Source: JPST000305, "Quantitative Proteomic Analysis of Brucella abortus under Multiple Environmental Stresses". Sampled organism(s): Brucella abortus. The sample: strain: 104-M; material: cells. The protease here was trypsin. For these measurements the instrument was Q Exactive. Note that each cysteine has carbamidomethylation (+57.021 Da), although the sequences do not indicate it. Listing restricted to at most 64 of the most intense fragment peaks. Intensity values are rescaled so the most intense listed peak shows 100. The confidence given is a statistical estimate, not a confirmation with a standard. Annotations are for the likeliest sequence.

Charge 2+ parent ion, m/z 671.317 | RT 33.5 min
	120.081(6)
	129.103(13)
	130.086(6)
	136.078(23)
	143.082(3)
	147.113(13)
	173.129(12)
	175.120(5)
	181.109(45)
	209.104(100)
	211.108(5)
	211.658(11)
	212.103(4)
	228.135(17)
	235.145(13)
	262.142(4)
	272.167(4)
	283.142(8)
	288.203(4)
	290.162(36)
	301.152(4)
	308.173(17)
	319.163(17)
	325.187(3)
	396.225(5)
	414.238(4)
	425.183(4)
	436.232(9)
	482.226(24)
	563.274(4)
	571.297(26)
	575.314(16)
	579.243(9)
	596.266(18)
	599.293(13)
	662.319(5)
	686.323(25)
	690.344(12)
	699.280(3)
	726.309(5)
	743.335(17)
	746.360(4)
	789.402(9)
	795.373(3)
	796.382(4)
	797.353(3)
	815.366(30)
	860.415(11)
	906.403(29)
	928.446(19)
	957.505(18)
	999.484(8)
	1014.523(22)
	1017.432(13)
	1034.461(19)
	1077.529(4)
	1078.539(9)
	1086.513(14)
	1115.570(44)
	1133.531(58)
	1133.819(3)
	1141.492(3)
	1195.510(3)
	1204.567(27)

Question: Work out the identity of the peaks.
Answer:
- F immonium, 120.08
- y1-H2O, 129.10
- y1-NH3, 130.09
- Y immonium, 136.08
- y1, 147.11
- a2, 181.11
- b2, 209.10
- internal VQ, 228.14
- y2, 262.14
- b3-H2O, 290.16
- y3-H2O, 301.15
- b3, 308.17
- y3, 319.16
- internal YFN, 425.18
- b4, 436.23
- y4, 482.23
- a5, 571.30
- y5-NH3, 579.24
- y5, 596.27
- b5, 599.29
- parent-H2O++, 662.32
- y6-NH3, 726.31
- y6, 743.34
- b6, 746.36
- b7, 860.42
- y7, 906.40
- y8-NH3, 1017.43
- y8, 1034.46
- y9, 1133.53
- b10, 1195.51
- y10, 1204.57

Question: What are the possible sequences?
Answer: HAVQYFNYGDK (almost certain)